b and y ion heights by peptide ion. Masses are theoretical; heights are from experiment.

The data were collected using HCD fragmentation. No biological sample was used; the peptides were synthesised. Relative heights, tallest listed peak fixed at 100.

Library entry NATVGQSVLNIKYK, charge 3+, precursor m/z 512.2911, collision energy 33
"147.113","19" y1
"186.087","100" b2
"276.181","2" y4²⁺
"287.135","17" b3
"310.176","41" y2
"333.203","4" y5²⁺
"386.203","5" b4
"389.745","13" y6²⁺
"438.271","32" y3
"439.279","11" y7²⁺
"482.795","14" y8²⁺
"546.824","7" y9²⁺
"551.355","15" y4
"571.283","1" b6
"575.335","55" y10²⁺
"624.869","21" y11²⁺
"658.315","1" b7
"665.398","34" y5
"675.393","15" y12²⁺
"710.912","3" y13²⁺
"778.482","44" y6
"877.551","13" y7
"964.583","32" y8
"1092.641","3" y9
"1149.663","23" y10

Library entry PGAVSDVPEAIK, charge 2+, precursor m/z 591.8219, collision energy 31
"147.113","16" y1
"155.081","43" b2
"226.119","100" b3
"260.197","9" y2
"325.187","37" b4
"331.234","11" y3
"412.219","7" b5
"460.277","2" y4
"527.246","14" b6
"557.329","51" y5
"626.314","11" b7
"656.398","21" y6
"771.425","14" y7
"852.410","4" b9
"858.457","63" y8
"923.447","6" b10
"957.525","18" y9
"1028.562","13" y10
"1036.531","2" b11
"1085.584","26" y11

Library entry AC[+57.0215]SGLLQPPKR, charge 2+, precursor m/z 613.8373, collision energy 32
"175.119","15" y1
"232.075","25" b2
"319.107","3" b3
"376.129","5" b4
"400.267","6" y3
"454.787","2" y8²⁺
"489.213","9" b5
"497.319","100" y4
"578.319","8" y10²⁺
"602.297","6" b6
"625.378","32" y5
"730.355","3" b7
"738.462","37" y6
"851.546","8" y7
"908.568","23" y8
"995.600","61" y9

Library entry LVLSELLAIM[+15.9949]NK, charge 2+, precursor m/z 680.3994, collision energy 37
"147.113","4" y1
"213.160","100" b2
"261.156","24" y2
"326.244","8" b3
"408.191","58" y3
"413.276","3" b4
"521.275","34" y4
"542.318","5" b5
"592.312","41" y5
"655.403","2" b6
"705.396","25" y6
"818.480","12" y7
"947.523","6" y8
"1034.555","13" y9
"1147.639","7" y10